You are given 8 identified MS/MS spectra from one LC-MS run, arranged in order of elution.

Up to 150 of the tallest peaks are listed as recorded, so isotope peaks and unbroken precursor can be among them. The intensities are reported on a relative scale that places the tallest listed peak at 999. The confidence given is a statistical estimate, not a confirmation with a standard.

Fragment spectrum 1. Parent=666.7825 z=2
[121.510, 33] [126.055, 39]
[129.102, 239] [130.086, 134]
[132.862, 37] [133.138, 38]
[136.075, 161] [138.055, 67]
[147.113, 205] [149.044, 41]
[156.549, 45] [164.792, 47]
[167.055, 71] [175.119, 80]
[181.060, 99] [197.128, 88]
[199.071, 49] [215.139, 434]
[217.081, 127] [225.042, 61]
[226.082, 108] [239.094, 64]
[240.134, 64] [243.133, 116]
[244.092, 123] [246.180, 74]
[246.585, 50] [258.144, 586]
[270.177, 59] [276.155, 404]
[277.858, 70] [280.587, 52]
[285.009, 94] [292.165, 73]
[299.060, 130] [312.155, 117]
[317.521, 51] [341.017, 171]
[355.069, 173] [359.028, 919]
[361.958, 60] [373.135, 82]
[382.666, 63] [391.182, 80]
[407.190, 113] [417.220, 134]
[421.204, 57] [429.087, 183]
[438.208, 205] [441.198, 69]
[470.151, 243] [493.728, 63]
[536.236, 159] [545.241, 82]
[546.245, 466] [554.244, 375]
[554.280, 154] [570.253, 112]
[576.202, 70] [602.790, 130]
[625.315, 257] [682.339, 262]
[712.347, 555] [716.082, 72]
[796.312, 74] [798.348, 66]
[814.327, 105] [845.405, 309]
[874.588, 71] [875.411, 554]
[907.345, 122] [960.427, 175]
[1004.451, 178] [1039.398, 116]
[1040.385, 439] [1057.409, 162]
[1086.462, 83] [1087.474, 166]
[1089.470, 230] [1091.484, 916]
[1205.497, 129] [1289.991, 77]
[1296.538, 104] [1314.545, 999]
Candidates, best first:
#1 QDEDYKYDEK: 99%
Identified fragments:
258.14 y2-H2O
1040.39 b8-NH3
276.16 y2
554.24 y4
845.41 y6
682.34 y5
470.15 b4-H2O
129.10 y1-H2O
1089.47 y8
147.11 y1
960.43 y7
1057.41 b8
136.08 Imm-Y
536.24 y4-H2O
130.09 y1-NH3
244.09 b2
1039.40 b8-H2O
407.19 internal-DYK
570.25 internal-DYKY
226.08 b2-H2O
373.14 b3
545.24 y8^2+
391.18 y3
Probable co-eluting peptide: EISEYSAHNQR (2+, m/z 667.31): y1 175.12, b2 243.13, y3 417.22, y4 554.28, y5 625.32, y6 712.35, y7 875.41, y8 1004.45, y9 1091.48

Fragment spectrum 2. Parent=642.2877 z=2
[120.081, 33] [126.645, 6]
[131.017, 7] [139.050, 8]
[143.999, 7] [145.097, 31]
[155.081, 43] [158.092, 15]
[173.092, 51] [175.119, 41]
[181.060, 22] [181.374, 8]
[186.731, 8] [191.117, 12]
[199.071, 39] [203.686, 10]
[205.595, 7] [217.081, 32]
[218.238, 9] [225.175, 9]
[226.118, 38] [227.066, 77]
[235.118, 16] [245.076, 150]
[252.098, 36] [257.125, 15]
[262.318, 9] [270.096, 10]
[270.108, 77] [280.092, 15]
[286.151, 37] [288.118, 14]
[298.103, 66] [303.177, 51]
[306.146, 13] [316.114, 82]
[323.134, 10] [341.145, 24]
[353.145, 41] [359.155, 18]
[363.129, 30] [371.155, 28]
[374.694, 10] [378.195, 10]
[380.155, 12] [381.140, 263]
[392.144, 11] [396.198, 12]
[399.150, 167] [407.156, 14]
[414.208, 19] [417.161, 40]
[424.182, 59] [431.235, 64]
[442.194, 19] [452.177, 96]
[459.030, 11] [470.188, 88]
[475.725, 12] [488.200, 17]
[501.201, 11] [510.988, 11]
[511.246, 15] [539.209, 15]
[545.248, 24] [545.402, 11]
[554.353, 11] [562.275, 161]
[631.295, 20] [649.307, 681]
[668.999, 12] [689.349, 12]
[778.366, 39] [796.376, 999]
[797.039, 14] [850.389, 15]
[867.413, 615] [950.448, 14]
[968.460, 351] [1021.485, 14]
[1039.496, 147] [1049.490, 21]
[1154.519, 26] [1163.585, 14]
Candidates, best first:
#1 EDATAFSMQQR: 99%
Identified fragments:
796.38 y6
649.31 y5
867.41 y7
968.46 y8
399.15 b4-H2O
562.28 y4
245.08 b2
1039.50 y9
470.19 b5-H2O
316.11 b3
227.07 b2-H2O
298.10 b3-H2O
431.24 y3
173.09 internal-AT
303.18 y2
155.08 internal-AT-H2O
175.12 y1
417.16 b4
778.37 y6-H2O
286.15 y2-NH3
120.08 Imm-F
217.08 a2
145.10 internal-AT-CO
1154.52 y10
545.25 y4-NH3
631.30 y5-H2O
414.21 y3-NH3
359.16 internal-DATA
488.20 b5
511.25 y9-H2O^2+
257.13 internal-QQ
158.09 y1-NH3
850.39 y7-NH3
1021.49 y9-H2O
288.12 a3
950.45 y8-H2O
306.15 internal-AFS
475.73 y8-H2O^2+

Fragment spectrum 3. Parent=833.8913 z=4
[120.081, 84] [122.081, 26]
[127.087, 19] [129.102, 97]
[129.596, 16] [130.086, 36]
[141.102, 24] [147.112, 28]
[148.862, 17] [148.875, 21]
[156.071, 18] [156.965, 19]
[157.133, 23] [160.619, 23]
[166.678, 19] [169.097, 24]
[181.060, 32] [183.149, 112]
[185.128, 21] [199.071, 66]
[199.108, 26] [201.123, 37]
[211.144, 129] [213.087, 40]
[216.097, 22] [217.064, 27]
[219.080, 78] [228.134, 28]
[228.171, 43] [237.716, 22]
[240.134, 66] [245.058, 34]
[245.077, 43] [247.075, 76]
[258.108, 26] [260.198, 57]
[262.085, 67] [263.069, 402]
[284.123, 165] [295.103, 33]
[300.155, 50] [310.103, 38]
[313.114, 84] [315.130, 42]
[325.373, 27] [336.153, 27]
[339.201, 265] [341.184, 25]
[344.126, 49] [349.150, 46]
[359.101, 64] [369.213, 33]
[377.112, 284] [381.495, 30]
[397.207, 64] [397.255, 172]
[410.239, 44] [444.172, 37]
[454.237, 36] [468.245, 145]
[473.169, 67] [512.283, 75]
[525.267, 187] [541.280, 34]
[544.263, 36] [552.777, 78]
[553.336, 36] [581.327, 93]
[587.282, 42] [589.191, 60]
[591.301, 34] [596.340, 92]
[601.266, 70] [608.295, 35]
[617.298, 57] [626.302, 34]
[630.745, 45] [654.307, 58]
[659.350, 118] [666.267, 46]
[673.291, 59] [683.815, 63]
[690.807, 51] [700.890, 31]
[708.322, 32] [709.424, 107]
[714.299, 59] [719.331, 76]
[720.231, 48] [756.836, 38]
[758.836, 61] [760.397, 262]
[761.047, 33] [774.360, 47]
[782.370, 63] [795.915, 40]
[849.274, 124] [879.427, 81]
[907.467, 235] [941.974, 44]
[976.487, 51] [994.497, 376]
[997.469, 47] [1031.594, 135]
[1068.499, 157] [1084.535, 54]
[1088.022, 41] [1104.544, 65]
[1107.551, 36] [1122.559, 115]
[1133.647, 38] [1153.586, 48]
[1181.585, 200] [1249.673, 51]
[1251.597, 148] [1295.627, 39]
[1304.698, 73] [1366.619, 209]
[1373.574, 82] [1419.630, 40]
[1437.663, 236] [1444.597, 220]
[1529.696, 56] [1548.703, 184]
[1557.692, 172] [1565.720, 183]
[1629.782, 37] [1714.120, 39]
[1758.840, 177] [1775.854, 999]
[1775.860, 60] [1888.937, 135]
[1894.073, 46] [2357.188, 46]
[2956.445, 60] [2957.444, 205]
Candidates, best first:
#1 M[+15.9949]DNPDMEKPADLALPLQADEQSFTFDHLK: 99%
Identified fragments:
263.07 b2
994.50 y8
377.11 b3
339.20 internal-PLQ
760.40 y6
1437.66 y12
907.47 y7
1444.60 b13
1366.62 y11
2957.44 y26 13C
525.27 internal-PLQAD
1548.70 y13-NH3
1565.72 y13
1758.84 y15-NH3
397.26 y3
1557.69 b14
284.12 internal-PAD
1251.60 y10
468.25 internal-PADLA
1888.94 y16
211.14 internal-LP
849.27 b7
659.35 y5
1122.56 y9
183.15 internal-LP-CO
129.10 y1-H2O
581.33 internal-PADLAL
313.11 b3-CH4SO
120.08 Imm-F
1373.57 b12
879.43 y15-H2O^2+
552.78 y9-H2O^2+
219.08 internal-DM-CO
247.08 internal-DM
719.33 y12^2+
512.28 y4
601.27 internal-PDMEK
473.17 internal-PDME
199.07 b2-CH4SO
1104.54 y9-H2O
397.21 internal-PADL
359.10 b3-H2O
683.82 y11^2+
589.19 b5
2956.45 y26
1775.86 y15
714.30 b13-NH3^2+
654.31 internal-PLQADE
617.30 y10-H2O^2+
260.20 y2
1529.70 a14
976.49 y8-H2O
300.16 internal-ADL
344.13 internal-PDM
720.23 b6
774.36 y13-H2O^2+
630.75 b11^2+
410.24 internal-PLQA
245.08 internal-DE
315.13 internal-QAD
213.09 internal-PD
444.17 internal-QADE
454.24 y7^2+
130.09 y1-NH3
626.30 y10^2+
245.06 b2-H2O
147.11 y1
336.15 internal-SFT
258.11 internal-EQ
169.10 internal-PA
141.10 internal-PA-CO
157.13 internal-LA-CO
216.10 internal-QS
185.13 internal-LA

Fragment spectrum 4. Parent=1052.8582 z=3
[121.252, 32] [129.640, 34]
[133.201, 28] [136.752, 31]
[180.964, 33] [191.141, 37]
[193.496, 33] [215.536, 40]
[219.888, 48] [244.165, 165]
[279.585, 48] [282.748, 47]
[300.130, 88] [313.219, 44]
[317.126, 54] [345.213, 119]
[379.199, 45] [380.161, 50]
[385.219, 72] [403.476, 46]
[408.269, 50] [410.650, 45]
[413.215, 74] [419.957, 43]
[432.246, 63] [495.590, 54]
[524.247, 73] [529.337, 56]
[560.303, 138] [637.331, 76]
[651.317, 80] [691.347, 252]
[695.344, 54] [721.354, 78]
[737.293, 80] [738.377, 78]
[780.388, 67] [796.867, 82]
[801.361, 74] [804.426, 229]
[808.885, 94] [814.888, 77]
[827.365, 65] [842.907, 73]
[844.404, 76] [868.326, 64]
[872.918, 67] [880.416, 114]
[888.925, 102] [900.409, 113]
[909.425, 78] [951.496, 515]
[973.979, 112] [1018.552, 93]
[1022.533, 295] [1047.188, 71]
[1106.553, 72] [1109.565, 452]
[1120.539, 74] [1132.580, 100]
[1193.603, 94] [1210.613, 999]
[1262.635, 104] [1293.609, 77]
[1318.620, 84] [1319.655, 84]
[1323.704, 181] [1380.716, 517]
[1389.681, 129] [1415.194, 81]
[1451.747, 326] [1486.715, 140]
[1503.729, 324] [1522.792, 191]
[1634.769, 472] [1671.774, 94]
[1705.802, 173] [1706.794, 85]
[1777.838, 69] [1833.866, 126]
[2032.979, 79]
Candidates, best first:
#1 ANNIQIIHNNEGANMAAGITSAFIMQSTPK: 99%
Identified fragments:
1210.61 y11
1380.72 y13
951.50 y8
1634.77 b15
1109.57 y10
1451.75 y14
1503.73 b14
1022.53 y9
691.35 y6
804.43 y7
1522.79 y15
1323.70 y12
1705.80 b16
244.17 y2
1486.72 b14-NH3
560.30 y5
1389.68 b13
1833.87 b18
345.21 y3
880.42 b17-NH3^2+
973.98 b19^2+
888.93 b17^2+
1132.58 b10
808.89 b15-H2O^2+
300.13 b3
1706.79 b16 13C
651.32 b12-NH3^2+
637.33 b6-NH3
844.40 b16-H2O^2+
413.22 b4
524.25 b5-NH3
385.22 a4
1047.19 parent-NH3^3+
432.25 y4
695.34 b13^2+
317.13 internal-ANM

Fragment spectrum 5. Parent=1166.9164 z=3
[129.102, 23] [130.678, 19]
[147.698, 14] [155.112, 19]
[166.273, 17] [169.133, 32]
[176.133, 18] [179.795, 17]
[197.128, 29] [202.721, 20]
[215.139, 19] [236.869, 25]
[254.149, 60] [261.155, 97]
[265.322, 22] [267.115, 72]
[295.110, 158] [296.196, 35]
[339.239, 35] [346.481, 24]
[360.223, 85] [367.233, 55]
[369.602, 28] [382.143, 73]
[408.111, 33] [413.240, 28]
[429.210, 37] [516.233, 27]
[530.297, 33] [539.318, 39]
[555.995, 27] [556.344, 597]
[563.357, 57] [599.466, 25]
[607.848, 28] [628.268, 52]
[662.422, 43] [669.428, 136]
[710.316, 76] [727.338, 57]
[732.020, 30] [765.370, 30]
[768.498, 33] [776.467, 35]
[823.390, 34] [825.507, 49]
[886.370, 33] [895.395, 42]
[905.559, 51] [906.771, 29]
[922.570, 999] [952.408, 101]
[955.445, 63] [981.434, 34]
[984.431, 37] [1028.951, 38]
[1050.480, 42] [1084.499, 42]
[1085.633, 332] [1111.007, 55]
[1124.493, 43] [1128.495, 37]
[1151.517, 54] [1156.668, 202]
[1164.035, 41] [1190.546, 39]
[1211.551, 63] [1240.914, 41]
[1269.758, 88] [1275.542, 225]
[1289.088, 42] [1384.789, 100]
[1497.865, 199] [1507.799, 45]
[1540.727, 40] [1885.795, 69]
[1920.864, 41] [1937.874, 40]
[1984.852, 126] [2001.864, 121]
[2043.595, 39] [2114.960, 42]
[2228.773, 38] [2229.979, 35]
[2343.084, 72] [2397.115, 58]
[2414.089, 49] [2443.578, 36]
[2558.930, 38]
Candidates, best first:
#1 M[+15.9949]FSPSPAHFGAEPNSNTNVIDLAYPGVLPVVNK: 90%
Identified fragments:
922.57 y9
556.34 y5
1085.63 y10
1275.54 b12
1156.67 y11
1497.87 y14
295.11 b2
669.43 y6
1984.85 b19-NH3
2001.86 b19
1384.79 y13
261.16 y2
1269.76 y12
360.22 y3
382.14 b3
267.12 a2
2343.08 b22
1885.80 b18-NH3
1211.55 b12-CH4SO
254.15 internal-PGV
563.36 internal-PGVLPV
367.23 internal-PGVL
628.27 internal-PNSNTN
2414.09 b23
2114.96 b20
1289.09 b24^2+
1937.87 b19-CH4SO
539.32 y5-NH3
1128.50 b11-H2O
429.21 internal-NTNV
296.20 internal-PVV
2229.98 b21
886.37 b17-NH3^2+
768.50 y7
169.13 internal-PV-CO
197.13 internal-PV
413.24 internal-IDLA
129.10 y1-H2O

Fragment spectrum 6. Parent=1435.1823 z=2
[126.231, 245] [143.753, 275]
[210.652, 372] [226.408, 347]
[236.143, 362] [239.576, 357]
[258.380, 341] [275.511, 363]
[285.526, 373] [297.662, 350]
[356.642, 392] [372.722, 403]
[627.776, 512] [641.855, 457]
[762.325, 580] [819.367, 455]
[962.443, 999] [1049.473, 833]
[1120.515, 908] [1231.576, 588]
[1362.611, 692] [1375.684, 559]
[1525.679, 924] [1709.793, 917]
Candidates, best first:
#1 IQAMGTDTTLQALYNQASSIDDELDR: 90%
Identified fragments:
962.44 y8
1525.68 y13
1709.79 y15
1120.52 y10
1049.47 y9
1362.61 y12
762.33 y6

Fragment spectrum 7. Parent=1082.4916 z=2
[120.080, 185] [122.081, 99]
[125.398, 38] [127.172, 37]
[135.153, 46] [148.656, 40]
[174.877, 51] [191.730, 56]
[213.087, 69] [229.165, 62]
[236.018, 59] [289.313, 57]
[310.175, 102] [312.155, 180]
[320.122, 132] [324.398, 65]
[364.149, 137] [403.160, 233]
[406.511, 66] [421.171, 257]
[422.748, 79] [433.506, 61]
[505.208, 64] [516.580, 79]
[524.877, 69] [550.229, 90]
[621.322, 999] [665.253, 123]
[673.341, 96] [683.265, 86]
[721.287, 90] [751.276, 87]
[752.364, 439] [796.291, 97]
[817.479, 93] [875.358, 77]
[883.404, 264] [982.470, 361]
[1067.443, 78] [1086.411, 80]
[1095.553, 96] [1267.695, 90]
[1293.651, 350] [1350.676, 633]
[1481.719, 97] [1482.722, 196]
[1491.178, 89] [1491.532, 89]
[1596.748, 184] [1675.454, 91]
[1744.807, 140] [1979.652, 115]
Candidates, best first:
#1 DGFTFDMGPTIVMMPDVYK: 99%
Identified fragments:
621.32 y5
1350.68 y12
752.36 y6
982.47 y8
1293.65 y11
883.40 y7
421.17 b4
403.16 b4-H2O
120.08 Imm-F
1596.75 y14
312.16 internal-PDV
364.15 internal-TFD
320.12 b3
665.25 b6-H2O
310.18 y2
796.29 b7-H2O
1481.72 y13
673.34 internal-PTIVMM
1095.55 y9
550.23 b5-H2O
683.27 b6
213.09 internal-PD

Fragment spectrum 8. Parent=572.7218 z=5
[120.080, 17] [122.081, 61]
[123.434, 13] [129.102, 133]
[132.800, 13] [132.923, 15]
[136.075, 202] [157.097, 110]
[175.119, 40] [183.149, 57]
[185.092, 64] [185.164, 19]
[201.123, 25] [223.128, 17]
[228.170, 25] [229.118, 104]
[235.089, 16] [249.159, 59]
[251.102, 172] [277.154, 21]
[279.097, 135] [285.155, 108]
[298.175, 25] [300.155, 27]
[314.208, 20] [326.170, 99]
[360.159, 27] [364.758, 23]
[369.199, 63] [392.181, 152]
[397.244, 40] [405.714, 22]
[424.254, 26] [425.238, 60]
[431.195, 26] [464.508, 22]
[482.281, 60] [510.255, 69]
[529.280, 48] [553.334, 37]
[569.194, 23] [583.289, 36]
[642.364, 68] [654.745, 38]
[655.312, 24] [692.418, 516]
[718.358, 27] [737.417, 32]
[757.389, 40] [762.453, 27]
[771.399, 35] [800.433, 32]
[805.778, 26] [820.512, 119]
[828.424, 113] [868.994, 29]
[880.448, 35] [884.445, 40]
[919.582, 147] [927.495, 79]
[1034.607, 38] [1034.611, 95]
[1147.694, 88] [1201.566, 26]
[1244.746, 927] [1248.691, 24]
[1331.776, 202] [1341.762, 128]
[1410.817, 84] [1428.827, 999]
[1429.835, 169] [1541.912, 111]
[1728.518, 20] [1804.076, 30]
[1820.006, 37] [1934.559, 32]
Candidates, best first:
#1 GVQLMLDAVIDYLPSPLDVKPIIGHR: 99%
Identified fragments:
1428.83 y13
1244.75 y11
692.42 y6
136.08 Imm-Y
1331.78 y12
251.10 internal-DY-CO
1429.84 y13 13C
392.18 internal-IDY
919.58 y8
279.10 internal-DY
129.10 a2
820.51 y7
828.42 b8
1541.91 y14
157.10 b2
285.16 b3
229.12 internal-LD
326.17 internal-PLD
1034.61 y9
1147.69 y10
1410.82 y13-H2O
927.50 b9
510.26 internal-PSPLD
642.36 b6
185.09 internal-PS
369.20 y3
482.28 y4
425.24 internal-PLDV
249.16 internal-YL-CO
529.28 b5
757.39 b7
175.12 y1
553.33 internal-PLDVK
1820.01 y16
800.43 a8
300.16 internal-LDA
762.45 y14-H2O^2+
360.16 internal-MLD
431.20 internal-MLDA
201.12 internal-LD-CO
228.17 internal-VK
298.18 internal-LPS
277.15 internal-YL

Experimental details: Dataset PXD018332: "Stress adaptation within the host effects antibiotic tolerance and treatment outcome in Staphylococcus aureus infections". Sample organism: Staphylococcus aureus. The study asks how host-mediated stress (acidic pH, neutrophils, murine abscesses) and antibiotic treatment promote antibiotic-tolerant persisters in Staphylococcus aureus. Proteomics of insoluble protein fractions was used to link protein aggregation with dormancy and regrowth. Insoluble protein fraction digested with trypsin by microwave-assisted digestion (60°C, 30 min), dried, dissolved in 0.1% formic acid; nanoAcquity UPLC coupled to Q Exactive, HCD fragmentation. Protease used: trypsin. The experiment used Q Exactive as its mass spectrometer.